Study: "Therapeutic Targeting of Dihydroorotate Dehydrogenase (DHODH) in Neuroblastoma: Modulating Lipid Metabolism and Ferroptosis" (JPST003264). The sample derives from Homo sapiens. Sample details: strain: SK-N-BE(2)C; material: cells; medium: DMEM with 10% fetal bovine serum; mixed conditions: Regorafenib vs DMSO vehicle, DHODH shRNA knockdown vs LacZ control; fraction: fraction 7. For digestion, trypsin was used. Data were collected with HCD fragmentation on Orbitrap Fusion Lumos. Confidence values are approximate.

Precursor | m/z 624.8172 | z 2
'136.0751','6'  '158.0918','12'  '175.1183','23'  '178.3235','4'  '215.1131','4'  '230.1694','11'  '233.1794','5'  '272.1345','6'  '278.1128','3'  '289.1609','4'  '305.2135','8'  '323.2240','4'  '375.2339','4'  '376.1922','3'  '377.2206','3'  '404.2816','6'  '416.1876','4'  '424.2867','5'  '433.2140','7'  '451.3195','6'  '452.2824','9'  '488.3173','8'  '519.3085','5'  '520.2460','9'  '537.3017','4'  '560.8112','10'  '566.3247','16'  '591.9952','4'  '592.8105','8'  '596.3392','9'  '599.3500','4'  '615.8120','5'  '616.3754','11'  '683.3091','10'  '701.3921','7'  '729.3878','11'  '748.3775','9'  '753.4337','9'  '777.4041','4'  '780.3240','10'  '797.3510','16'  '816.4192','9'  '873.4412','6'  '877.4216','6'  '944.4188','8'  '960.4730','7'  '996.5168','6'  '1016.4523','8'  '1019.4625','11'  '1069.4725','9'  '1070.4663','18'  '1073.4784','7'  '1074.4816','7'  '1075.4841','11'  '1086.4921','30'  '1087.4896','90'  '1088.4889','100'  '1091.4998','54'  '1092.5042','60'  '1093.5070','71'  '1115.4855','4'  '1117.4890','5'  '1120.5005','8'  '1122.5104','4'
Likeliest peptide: [TMTpro]-FNYSGSGGR (confidence 0.99)
Modified residues: a TMTpro tag on the N-terminus
Precursor error: -1.7 ppm
Explained intensity: 23%
Bonds covered: 7 of 8
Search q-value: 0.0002
Protein match: Interleukin enhancer-binding factor 3 (ILF3, Q12906)
Location: 807-815
Order not shown by the fragments: none
Peak assignments:
'136.0751','6'(Imm-Y)  '158.0918','12'(y1-NH3+)  '175.1183','23'(y1+)  '178.3235','4'(unassigned)  '215.1131','4'(y2-NH3+)  '230.1694','11'(unassigned)  '233.1794','5'(unassigned)  '272.1345','6'(y3-NH3+)  '278.1128','3'(unassigned)  '289.1609','4'(y3+)  '305.2135','8'(cleaved tag)  '323.2240','4'(unassigned)  '375.2339','4'(unassigned)  '376.1922','3'(y4+)  '377.2206','3'(unassigned)  '404.2816','6'(unassigned)  '416.1876','4'(y5-NH3+)  '424.2867','5'(a1+)  '433.2140','7'(y5+)  '451.3195','6'(unassigned)  '452.2824','9'(b1+)  '488.3173','8'(unassigned)  '519.3085','5'(unassigned)  '520.2460','9'(y6+)  '537.3017','4'(unassigned)  '560.8112','10'(unassigned)  '566.3247','16'(b2+)  '591.9952','4'(unassigned)  '592.8105','8'(unassigned)  '596.3392','9'(unassigned)  '599.3500','4'(unassigned)  '615.8120','5'(precursor-H2O++)  '616.3754','11'(unassigned)  '683.3091','10'(y7+)  '701.3921','7'(a3+)  '729.3878','11'(b3+)  '748.3775','9'(unassigned)  '753.4337','9'(unassigned)  '777.4041','4'(unassigned)  '780.3240','10'(y8-NH3+)  '797.3510','16'(y8+)  '816.4192','9'(b4+)  '873.4412','6'(b5+)  '877.4216','6'(unassigned)  '944.4188','8'(unassigned)  '960.4730','7'(b6+)  '996.5168','6'(unassigned)  '1016.4523','8'(unassigned)  '1019.4625','11'(unassigned)  '1069.4725','9'(unassigned)  '1070.4663','18'(unassigned)  '1073.4784','7'(unassigned)  '1074.4816','7'(unassigned)  '1075.4841','11'(unassigned)  '1086.4921','30'(unassigned)  '1087.4896','90'(unassigned)  '1088.4889','100'(unassigned)  '1091.4998','54'(unassigned)  '1092.5042','60'(unassigned)  '1093.5070','71'(unassigned)  '1115.4855','4'(unassigned)  '1117.4890','5'(unassigned)  '1120.5005','8'(unassigned)  '1122.5104','4'(unassigned)
Apparently also in the isolation window: [TMTpro]-VDNDENEHQLSLR [z=3] - y3+ (375.2339); y4+ (488.3173); b2+ (519.3085); y5+ (616.3754); b4+ (748.3775); y6+ (753.4337); b5+ (877.4216); y8+ (996.5168); b7+ (1120.5005)